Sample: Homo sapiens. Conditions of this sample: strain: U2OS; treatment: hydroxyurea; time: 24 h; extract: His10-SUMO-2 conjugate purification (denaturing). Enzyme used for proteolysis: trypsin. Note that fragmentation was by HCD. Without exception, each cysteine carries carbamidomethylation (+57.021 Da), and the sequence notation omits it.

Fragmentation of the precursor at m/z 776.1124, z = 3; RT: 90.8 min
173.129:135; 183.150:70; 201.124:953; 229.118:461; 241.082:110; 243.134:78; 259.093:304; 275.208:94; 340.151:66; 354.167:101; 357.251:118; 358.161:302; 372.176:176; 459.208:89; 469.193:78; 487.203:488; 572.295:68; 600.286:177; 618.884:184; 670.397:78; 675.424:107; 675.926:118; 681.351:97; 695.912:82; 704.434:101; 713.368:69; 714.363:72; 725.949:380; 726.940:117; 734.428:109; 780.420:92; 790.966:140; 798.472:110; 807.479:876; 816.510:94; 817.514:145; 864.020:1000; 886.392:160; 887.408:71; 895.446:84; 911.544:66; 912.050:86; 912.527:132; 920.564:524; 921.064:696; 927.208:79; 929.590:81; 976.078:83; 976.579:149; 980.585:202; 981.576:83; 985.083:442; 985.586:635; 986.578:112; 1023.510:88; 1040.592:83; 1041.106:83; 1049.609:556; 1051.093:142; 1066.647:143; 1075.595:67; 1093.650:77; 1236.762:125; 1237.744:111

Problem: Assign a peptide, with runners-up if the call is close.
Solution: DLEEILYTLGLHLSRAQVKK
Confidence: very strong, 99%
Next best: nothing close

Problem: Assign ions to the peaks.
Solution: a2 (201.124) | b2 (229.118) | internal EE-18 (241.082) | internal LE (243.134) | internal EE (259.093) | y2 (275.208) | b3-18 (340.151) | internal LEE-18 (354.167) | y3-17 (357.251) | b3 (358.161) | internal LEE (372.176) | a4 (459.208) | b4-18 (469.193) | b4 (487.203) | a5 (572.295) | b5 (600.286) | y11^2 (618.884) | y12^2 (675.424) | y12^2 M+1 (675.926) | b6 (713.368) | y13^2 (725.949) | y14-18^2 (798.472) | y14^2 (807.479) | y7 (816.510) | y15^2 (864.020) | y16-17^2 (912.050) | y16^2 (920.564) | y16^2 M+1 (921.064) | y8 (929.590) | y17-18^2 (976.078) | y17-17^2 (976.579) | y17^2 (985.083) | y17^2 M+1 (985.586) | y18-18^2 (1040.592) | y18^2 (1049.609) | y9 (1066.647) | y11 (1236.762)

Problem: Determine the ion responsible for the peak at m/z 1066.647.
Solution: The annotation at m/z 1066.647 is y9, which stands for the last 9 residues (HLSRAQVKK), charge 1+.